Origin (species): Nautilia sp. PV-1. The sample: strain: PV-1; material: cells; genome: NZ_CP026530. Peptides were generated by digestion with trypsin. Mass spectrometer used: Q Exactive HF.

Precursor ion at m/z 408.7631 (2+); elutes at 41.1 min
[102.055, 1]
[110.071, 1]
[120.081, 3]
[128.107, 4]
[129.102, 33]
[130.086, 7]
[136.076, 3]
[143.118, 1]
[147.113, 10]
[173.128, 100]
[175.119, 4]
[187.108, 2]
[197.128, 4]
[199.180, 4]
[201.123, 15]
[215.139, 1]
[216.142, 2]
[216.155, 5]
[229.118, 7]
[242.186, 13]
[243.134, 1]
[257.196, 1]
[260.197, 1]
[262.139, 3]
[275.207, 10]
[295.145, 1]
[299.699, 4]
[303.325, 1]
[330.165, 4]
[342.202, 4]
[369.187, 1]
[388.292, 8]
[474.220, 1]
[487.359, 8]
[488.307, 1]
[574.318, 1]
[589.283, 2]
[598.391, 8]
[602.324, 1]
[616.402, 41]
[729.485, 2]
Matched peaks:
- y1, 147.113
- y2, 275.207
- y3, 388.292
- y4, 487.359
- y5, 616.402
- y6, 729.485
- b2, 201.123
- b3, 330.165
- y1-H2O, 129.102
- y1-NH3, 130.086
- y2-H2O, 257.196
- y5-H2O, 598.391
- y5-H2O²⁺, 299.699
- a2, 173.128
- internal-IE-CO, 215.139
- internal-EV, 229.118
- internal-LK, 242.186
- internal-IE, 243.134
- internal-IEV, 342.202
- immonium E, 102.055
Call: SIEVLKK 99%
Formula: C37H69N9O11 | Monoisotopic mass: 815.5117 Da | Error: -0.0 ppm | Backbone bonds with an ion: 6 of 6 | Order not fixed by the main ion series: none